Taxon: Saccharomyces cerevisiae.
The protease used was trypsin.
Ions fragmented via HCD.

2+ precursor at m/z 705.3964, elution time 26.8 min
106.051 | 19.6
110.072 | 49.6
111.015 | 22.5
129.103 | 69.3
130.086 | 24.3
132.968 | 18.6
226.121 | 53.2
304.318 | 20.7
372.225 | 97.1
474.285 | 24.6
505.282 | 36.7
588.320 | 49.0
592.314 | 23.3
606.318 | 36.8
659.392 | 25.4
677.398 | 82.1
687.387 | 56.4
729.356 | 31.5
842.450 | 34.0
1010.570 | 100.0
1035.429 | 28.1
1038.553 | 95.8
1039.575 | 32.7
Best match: RENLSEIPVPQK (confidence 0.90)
Modified residues: none | Organism: Saccharomyces cerevisiae | Precursor neutral mass: 1408.778 Da | Residues the ladder does not order: R1-N3, L4-E6, P8-V9, P10-K12
Explained peaks:
129.103,y1-H2O
130.086,y1-NH3
372.225,y3
729.356,b6
842.450,b7
1010.570,y9
1038.553,b9